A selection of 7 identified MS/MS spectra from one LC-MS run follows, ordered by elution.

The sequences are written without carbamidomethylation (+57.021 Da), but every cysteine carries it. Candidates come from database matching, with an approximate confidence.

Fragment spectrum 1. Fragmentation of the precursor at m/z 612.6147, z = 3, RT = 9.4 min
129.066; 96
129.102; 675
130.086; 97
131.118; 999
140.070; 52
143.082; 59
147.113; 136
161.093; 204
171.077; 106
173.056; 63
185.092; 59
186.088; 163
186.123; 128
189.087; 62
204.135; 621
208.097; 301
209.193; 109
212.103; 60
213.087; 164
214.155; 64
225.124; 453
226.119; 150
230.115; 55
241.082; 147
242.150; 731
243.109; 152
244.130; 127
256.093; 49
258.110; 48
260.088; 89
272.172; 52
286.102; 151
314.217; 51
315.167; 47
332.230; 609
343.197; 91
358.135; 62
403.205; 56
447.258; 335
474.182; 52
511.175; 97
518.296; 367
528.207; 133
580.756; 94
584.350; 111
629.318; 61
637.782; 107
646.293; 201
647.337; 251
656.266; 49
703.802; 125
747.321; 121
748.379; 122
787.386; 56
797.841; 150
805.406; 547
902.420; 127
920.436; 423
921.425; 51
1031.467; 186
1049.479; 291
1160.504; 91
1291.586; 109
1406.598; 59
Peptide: LQTSDGGQEDGTEADKGK [0.99]
Mass error: +2.3 ppm
Intensity explained: 75%
Backbone bonds with an ion: 14 of 17
Annotation:
129.066; 96 [none]
129.102; 675 [y1-18]
130.086; 97 [y1-17]
131.118; 999 [none]
140.070; 52 [none]
143.082; 59 [none]
147.113; 136 [y1]
161.093; 204 [TS-28 internal]
171.077; 106 [TS-18 internal]
173.056; 63 [DG internal]
185.092; 59 [none]
186.088; 163 [GQ internal]
186.123; 128 [y2-18]
189.087; 62 [TS internal]
204.135; 621 [y2]
208.097; 301 [none]
209.193; 109 [none]
212.103; 60 [QT-18 internal]
213.087; 164 [none]
214.155; 64 [a2]
225.124; 453 [b2-17]
226.119; 150 [none]
230.115; 55 [QT internal]
241.082; 147 [none]
242.150; 731 [b2]
243.109; 152 [GGQ internal]
244.130; 127 [DK internal]
256.093; 49 [none]
258.110; 48 [QE internal]
260.088; 89 [SDG internal]
272.172; 52 [none]
286.102; 151 [none]
314.217; 51 [y3-18]
315.167; 47 [y6-18^2]
332.230; 609 [y3]
343.197; 91 [b3]
358.135; 62 [DGGQ internal]
403.205; 56 [y8^2]
447.258; 335 [y4]
474.182; 52 [none]
511.175; 97 [none]
518.296; 367 [y5]
528.207; 133 [none]
580.756; 94 [y11-17^2]
584.350; 111 [none]
629.318; 61 [y6-18]
637.782; 107 [y13-17^2]
646.293; 201 [y13^2]
647.337; 251 [y6]
656.266; 49 [none]
703.802; 125 [y14^2]
747.321; 121 [y15^2]
748.379; 122 [y7]
787.386; 56 [y8-18]
797.841; 150 [y16^2]
805.406; 547 [y8]
902.420; 127 [y9-18]
920.436; 423 [y9]
921.425; 51 [none]
1031.467; 186 [y10-18]
1049.479; 291 [y10]
1160.504; 91 [y11-17]
1291.586; 109 [y13]
1406.598; 59 [y14]

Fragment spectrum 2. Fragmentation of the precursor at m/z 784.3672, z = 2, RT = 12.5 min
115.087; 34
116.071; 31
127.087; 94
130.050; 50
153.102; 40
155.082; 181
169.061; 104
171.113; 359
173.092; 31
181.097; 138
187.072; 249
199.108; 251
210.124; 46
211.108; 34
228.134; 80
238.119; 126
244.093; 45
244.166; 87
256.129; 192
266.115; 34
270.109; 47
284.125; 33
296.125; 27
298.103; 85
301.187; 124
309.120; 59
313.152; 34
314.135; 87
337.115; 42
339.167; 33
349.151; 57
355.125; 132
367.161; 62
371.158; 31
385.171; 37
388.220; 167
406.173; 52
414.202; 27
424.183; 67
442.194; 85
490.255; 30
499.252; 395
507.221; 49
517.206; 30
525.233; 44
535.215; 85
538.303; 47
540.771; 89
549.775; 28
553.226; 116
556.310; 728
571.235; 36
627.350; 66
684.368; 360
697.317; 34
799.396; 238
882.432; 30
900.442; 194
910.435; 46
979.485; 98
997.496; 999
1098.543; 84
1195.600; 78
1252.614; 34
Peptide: EGEGPTPTDGAPASGPK [0.99]
Mass error: +2.3 ppm
Intensity explained: 85%
Backbone bonds with an ion: 13 of 16
Annotation:
115.087; 34 [none]
116.071; 31 [none]
127.087; 94 [GP-28 internal]
130.050; 50 [none]
153.102; 40 [none]
155.082; 181 [GP internal]
169.061; 104 [b2-18]
171.113; 359 [PT-28 internal]
173.092; 31 [none]
181.097; 138 [PT-18 internal]
187.072; 249 [b2]
199.108; 251 [PT internal]
210.124; 46 [none]
211.108; 34 [none]
228.134; 80 [none]
238.119; 126 [GPT-18 internal]
244.093; 45 [GEG internal]
244.166; 87 [y2]
256.129; 192 [GPT internal]
266.115; 34 [EGP-18 internal]
270.109; 47 [none]
284.125; 33 [EGP internal]
296.125; 27 [PTD-18 internal]
298.103; 85 [b3-18]
301.187; 124 [y3]
309.120; 59 [none]
313.152; 34 [PASG internal]
314.135; 87 [PTD internal]
337.115; 42 [none]
339.167; 33 [none]
349.151; 57 [none]
355.125; 132 [b4-18]
367.161; 62 [none]
371.158; 31 [PTDG internal]
385.171; 37 [EGPT internal]
388.220; 167 [y4]
406.173; 52 [none]
414.202; 27 [none]
424.183; 67 [none]
442.194; 85 [PTDGA internal]
490.255; 30 [none]
499.252; 395 [y11^2]
507.221; 49 [none]
517.206; 30 [none]
525.233; 44 [none]
535.215; 85 [none]
538.303; 47 [y6-18]
540.771; 89 [y12-18^2]
549.775; 28 [y12^2]
553.226; 116 [b6-18]
556.310; 728 [y6]
571.235; 36 [b6]
627.350; 66 [y7]
684.368; 360 [y8]
697.317; 34 [none]
799.396; 238 [y9]
882.432; 30 [y10-18]
900.442; 194 [y10]
910.435; 46 [none]
979.485; 98 [y11-18]
997.496; 999 [y11]
1098.543; 84 [y12]
1195.600; 78 [y13]
1252.614; 34 [y14]

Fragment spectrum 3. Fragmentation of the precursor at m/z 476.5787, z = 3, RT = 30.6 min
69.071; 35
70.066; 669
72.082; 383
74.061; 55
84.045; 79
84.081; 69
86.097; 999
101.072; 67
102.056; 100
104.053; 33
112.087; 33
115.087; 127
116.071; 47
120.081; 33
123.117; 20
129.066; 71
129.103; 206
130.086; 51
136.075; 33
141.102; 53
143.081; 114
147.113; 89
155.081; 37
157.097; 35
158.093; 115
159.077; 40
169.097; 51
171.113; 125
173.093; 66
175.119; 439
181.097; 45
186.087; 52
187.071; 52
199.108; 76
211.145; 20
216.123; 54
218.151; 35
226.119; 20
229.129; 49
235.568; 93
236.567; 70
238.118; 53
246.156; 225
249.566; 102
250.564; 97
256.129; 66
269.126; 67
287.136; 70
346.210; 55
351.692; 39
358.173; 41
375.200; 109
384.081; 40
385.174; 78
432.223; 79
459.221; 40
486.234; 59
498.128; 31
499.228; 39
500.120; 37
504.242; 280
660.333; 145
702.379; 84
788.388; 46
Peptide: AALPTGEGAGVEEAR [0.99]
Mass error: +6.3 ppm
Intensity explained: 76%
Backbone bonds with an ion: 8 of 14
Annotation:
69.071; 35 [none]
70.066; 669 [imm. P]
72.082; 383 [imm. V]
74.061; 55 [imm. T]
84.045; 79 [imm. E-18]
84.081; 69 [none]
86.097; 999 [imm. L/I]
101.072; 67 [GA-28 internal]
102.056; 100 [imm. E]
104.053; 33 [none]
112.087; 33 [imm. R-17]
115.087; 127 [a2]
116.071; 47 [none]
120.081; 33 [none]
123.117; 20 [none]
129.066; 71 [GA internal]
129.103; 206 [GV-28 internal]
130.086; 51 [none]
136.075; 33 [none]
141.102; 53 [none]
143.081; 114 [b2]
147.113; 89 [none]
155.081; 37 [none]
157.097; 35 [GV internal]
158.093; 115 [y1-17]
159.077; 40 [TG internal]
169.097; 51 [none]
171.113; 125 [PT-28 internal]
173.093; 66 [none]
175.119; 439 [y1]
181.097; 45 [PT-18 internal]
186.087; 52 [GAG internal]
187.071; 52 [GE internal]
199.108; 76 [PT internal]
211.145; 20 [LP internal]
216.123; 54 [none]
218.151; 35 [none]
226.119; 20 [none]
229.129; 49 [y2-17]
235.568; 93 [none]
236.567; 70 [none]
238.118; 53 [PTG-18 internal]
246.156; 225 [y2]
249.566; 102 [none]
250.564; 97 [none]
256.129; 66 [PTG internal]
269.126; 67 [none]
287.136; 70 [none]
346.210; 55 [none]
351.692; 39 [none]
358.173; 41 [y3-17]
375.200; 109 [y3]
384.081; 40 [none]
385.174; 78 [PTGE internal]
432.223; 79 [none]
459.221; 40 [y9^2]
486.234; 59 [y4-18]
498.128; 31 [none]
499.228; 39 [none]
500.120; 37 [none]
504.242; 280 [y4]
660.333; 145 [y6]
702.379; 84 [none]
788.388; 46 [y8]

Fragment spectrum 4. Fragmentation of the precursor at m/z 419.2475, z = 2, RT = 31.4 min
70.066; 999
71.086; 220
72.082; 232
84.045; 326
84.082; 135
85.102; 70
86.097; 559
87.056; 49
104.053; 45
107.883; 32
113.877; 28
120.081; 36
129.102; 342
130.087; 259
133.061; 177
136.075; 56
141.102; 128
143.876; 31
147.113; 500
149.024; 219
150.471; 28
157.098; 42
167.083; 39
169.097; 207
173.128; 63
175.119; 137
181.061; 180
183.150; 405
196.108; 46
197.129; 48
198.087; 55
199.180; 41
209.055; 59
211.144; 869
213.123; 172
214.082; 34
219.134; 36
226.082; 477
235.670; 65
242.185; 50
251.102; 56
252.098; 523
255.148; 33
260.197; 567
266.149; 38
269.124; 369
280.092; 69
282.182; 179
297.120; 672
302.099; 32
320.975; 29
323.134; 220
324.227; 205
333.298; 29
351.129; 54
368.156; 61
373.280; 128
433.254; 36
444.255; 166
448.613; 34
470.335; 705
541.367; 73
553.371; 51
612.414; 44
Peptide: [Gln->pyro-Glu]-QNAAPLIK [0.99]
Mass error: +5.8 ppm
Intensity explained: 73%
Backbone bonds with an ion: 6 of 7
Annotation:
70.066; 999 [imm. P]
71.086; 220 [none]
72.082; 232 [none]
84.045; 326 [a1]
84.082; 135 [imm. K-17]
85.102; 70 [none]
86.097; 559 [imm. L/I]
87.056; 49 [imm. N]
104.053; 45 [none]
107.883; 32 [none]
113.877; 28 [none]
120.081; 36 [none]
129.102; 342 [y1-18]
130.087; 259 [y1-17]
133.061; 177 [none]
136.075; 56 [none]
141.102; 128 [AP-28 internal]
143.876; 31 [none]
147.113; 500 [y1]
149.024; 219 [none]
150.471; 28 [none]
157.098; 42 [none]
167.083; 39 [none]
169.097; 207 [AP internal]
173.128; 63 [none]
175.119; 137 [none]
181.061; 180 [none]
183.150; 405 [PL-28 internal]
196.108; 46 [none]
197.129; 48 [none]
198.087; 55 [a2]
199.180; 41 [none]
209.055; 59 [b2-17]
211.144; 869 [PL internal]
213.123; 172 [none]
214.082; 34 [none]
219.134; 36 [none]
226.082; 477 [b2]
235.670; 65 [y4^2]
242.185; 50 [y2-18]
251.102; 56 [none]
252.098; 523 [none]
255.148; 33 [none]
260.197; 567 [y2]
266.149; 38 [none]
269.124; 369 [a3]
280.092; 69 [b3-17]
282.182; 179 [APL internal]
297.120; 672 [b3]
302.099; 32 [none]
320.975; 29 [none]
323.134; 220 [none]
324.227; 205 [PLI internal]
333.298; 29 [none]
351.129; 54 [b4-17]
368.156; 61 [b4]
373.280; 128 [y3]
433.254; 36 [none]
444.255; 166 [none]
448.613; 34 [none]
470.335; 705 [y4]
541.367; 73 [y5]
553.371; 51 [none]
612.414; 44 [y6]

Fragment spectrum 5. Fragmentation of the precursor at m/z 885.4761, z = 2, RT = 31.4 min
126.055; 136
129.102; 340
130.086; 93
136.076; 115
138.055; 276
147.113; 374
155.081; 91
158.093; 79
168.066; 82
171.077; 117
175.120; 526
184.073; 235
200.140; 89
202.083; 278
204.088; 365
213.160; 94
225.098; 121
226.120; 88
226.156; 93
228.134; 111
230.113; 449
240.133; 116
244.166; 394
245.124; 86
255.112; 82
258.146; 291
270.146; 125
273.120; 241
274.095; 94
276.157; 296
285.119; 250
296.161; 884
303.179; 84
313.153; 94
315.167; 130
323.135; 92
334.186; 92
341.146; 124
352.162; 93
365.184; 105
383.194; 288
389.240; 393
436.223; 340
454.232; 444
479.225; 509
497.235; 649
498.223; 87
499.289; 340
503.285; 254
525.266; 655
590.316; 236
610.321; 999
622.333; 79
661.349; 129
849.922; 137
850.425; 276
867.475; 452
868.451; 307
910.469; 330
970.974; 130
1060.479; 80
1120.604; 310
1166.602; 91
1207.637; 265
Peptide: TQPVHSPLPQGEPSAPK [0.90]
Mass error: +15.2 ppm
Intensity explained: 26%
Backbone bonds with an ion: 7 of 16
Annotation:
126.055; 136 [none]
129.102; 340 [y1-18]
130.086; 93 [y1-17]
136.076; 115 [none]
138.055; 276 [none]
147.113; 374 [y1]
155.081; 91 [none]
158.093; 79 [none]
168.066; 82 [none]
171.077; 117 [none]
175.120; 526 [none]
184.073; 235 [none]
200.140; 89 [none]
202.083; 278 [none]
204.088; 365 [none]
213.160; 94 [none]
225.098; 121 [none]
226.120; 88 [none]
226.156; 93 [y2-18]
228.134; 111 [none]
230.113; 449 [b2]
240.133; 116 [none]
244.166; 394 [y2]
245.124; 86 [none]
255.112; 82 [none]
258.146; 291 [none]
270.146; 125 [none]
273.120; 241 [none]
274.095; 94 [none]
276.157; 296 [none]
285.119; 250 [none]
296.161; 884 [none]
303.179; 84 [none]
313.153; 94 [none]
315.167; 130 [none]
323.135; 92 [none]
334.186; 92 [PVH internal]
341.146; 124 [none]
352.162; 93 [none]
365.184; 105 [none]
383.194; 288 [none]
389.240; 393 [none]
436.223; 340 [none]
454.232; 444 [none]
479.225; 509 [none]
497.235; 649 [none]
498.223; 87 [none]
499.289; 340 [y5]
503.285; 254 [none]
525.266; 655 [none]
590.316; 236 [none]
610.321; 999 [y6-18]
622.333; 79 [none]
661.349; 129 [none]
849.922; 137 [none]
850.425; 276 [none]
867.475; 452 [none]
868.451; 307 [none]
910.469; 330 [y9]
970.974; 130 [none]
1060.479; 80 [none]
1120.604; 310 [y11]
1166.602; 91 [none]
1207.637; 265 [y12]

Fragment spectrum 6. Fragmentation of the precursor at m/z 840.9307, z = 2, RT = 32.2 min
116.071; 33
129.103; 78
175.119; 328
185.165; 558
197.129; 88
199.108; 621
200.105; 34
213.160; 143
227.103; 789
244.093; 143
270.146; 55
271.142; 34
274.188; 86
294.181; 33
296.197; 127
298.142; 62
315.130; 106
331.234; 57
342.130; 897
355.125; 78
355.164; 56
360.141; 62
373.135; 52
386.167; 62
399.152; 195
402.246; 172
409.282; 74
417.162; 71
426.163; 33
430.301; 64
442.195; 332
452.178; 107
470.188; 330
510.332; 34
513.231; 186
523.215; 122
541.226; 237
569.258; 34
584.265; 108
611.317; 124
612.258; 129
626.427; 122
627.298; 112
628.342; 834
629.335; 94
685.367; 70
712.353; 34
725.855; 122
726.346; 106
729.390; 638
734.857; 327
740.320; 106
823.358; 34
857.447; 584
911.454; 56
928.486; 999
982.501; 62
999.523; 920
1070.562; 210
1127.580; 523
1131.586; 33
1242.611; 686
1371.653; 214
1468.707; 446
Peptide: VIPEDGAAAQTPEQVR [0.99]
Mass error: -0.6 ppm
Intensity explained: 82%
Backbone bonds with an ion: 13 of 15
Annotation:
116.071; 33 [none]
129.103; 78 [none]
175.119; 328 [y1]
185.165; 558 [a2]
197.129; 88 [none]
199.108; 621 [TP internal]
200.105; 34 [AQ internal]
213.160; 143 [b2]
227.103; 789 [PE internal]
244.093; 143 [DGA internal]
270.146; 55 [none]
271.142; 34 [AAQ internal]
274.188; 86 [y2]
294.181; 33 [none]
296.197; 127 [none]
298.142; 62 [none]
315.130; 106 [DGAA internal]
331.234; 57 [none]
342.130; 897 [PED internal]
355.125; 78 [none]
355.164; 56 [PEQ internal]
360.141; 62 [none]
373.135; 52 [EDGA internal]
386.167; 62 [none]
399.152; 195 [PEDG internal]
402.246; 172 [y3]
409.282; 74 [none]
417.162; 71 [none]
426.163; 33 [none]
430.301; 64 [none]
442.195; 332 [none]
452.178; 107 [none]
470.188; 330 [PEDGA internal]
510.332; 34 [none]
513.231; 186 [none]
523.215; 122 [none]
541.226; 237 [PEDGAA internal]
569.258; 34 [none]
584.265; 108 [none]
611.317; 124 [y5-17]
612.258; 129 [none]
626.427; 122 [none]
627.298; 112 [none]
628.342; 834 [y5]
629.335; 94 [none]
685.367; 70 [none]
712.353; 34 [none]
725.855; 122 [y14-18^2]
726.346; 106 [y14-17^2]
729.390; 638 [y6]
734.857; 327 [y14^2]
740.320; 106 [none]
823.358; 34 [none]
857.447; 584 [y7]
911.454; 56 [y8-17]
928.486; 999 [y8]
982.501; 62 [y9-17]
999.523; 920 [y9]
1070.562; 210 [y10]
1127.580; 523 [y11]
1131.586; 33 [none]
1242.611; 686 [y12]
1371.653; 214 [y13]
1468.707; 446 [y14]

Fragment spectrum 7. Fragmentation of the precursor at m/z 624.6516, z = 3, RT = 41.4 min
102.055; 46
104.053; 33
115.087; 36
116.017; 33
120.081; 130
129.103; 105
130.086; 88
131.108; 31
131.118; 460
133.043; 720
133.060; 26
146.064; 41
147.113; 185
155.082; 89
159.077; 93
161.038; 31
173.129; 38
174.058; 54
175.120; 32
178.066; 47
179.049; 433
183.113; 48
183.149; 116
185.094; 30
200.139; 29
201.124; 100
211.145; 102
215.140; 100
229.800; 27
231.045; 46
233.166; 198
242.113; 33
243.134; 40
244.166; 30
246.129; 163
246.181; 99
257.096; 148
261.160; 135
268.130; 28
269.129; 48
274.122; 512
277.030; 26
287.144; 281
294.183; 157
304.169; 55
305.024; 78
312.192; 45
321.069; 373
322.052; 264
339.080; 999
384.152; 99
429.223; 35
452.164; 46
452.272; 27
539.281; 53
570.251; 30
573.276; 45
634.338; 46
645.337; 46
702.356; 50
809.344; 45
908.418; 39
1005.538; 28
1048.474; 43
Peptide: TGSPLTVAPGNDQSATEVK [0.90]
Mass error: +3.1 ppm
Intensity explained: 10%
Backbone bonds with an ion: 6 of 18
Annotation:
102.055; 46 [imm. E]
104.053; 33 [none]
115.087; 36 [none]
116.017; 33 [none]
120.081; 130 [none]
129.103; 105 [y1-18]
130.086; 88 [y1-17]
131.108; 31 [none]
131.118; 460 [none]
133.043; 720 [none]
133.060; 26 [none]
146.064; 41 [none]
147.113; 185 [y1]
155.082; 89 [none]
159.077; 93 [b2]
161.038; 31 [none]
173.129; 38 [none]
174.058; 54 [none]
175.120; 32 [none]
178.066; 47 [none]
179.049; 433 [none]
183.113; 48 [none]
183.149; 116 [none]
185.094; 30 [none]
200.139; 29 [none]
201.124; 100 [none]
211.145; 102 [none]
215.140; 100 [none]
229.800; 27 [none]
231.045; 46 [none]
233.166; 198 [none]
242.113; 33 [none]
243.134; 40 [none]
244.166; 30 [none]
246.129; 163 [none]
246.181; 99 [y2]
257.096; 148 [none]
261.160; 135 [none]
268.130; 28 [none]
269.129; 48 [none]
274.122; 512 [none]
277.030; 26 [none]
287.144; 281 [none]
294.183; 157 [none]
304.169; 55 [none]
305.024; 78 [none]
312.192; 45 [none]
321.069; 373 [none]
322.052; 264 [none]
339.080; 999 [none]
384.152; 99 [none]
429.223; 35 [none]
452.164; 46 [none]
452.272; 27 [none]
539.281; 53 [b6-18]
570.251; 30 [none]
573.276; 45 [y11^2]
634.338; 46 [y6]
645.337; 46 [none]
702.356; 50 [none]
809.344; 45 [none]
908.418; 39 [none]
1005.538; 28 [none]
1048.474; 43 [y10]

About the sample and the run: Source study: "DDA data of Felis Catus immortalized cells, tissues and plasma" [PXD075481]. Species sampled: Felis catus. Sample details: material: brain tissue; health: healthy. Cleavage enzyme: trypsin. MS/MS on Q Exactive HF, fragmentation by HCD.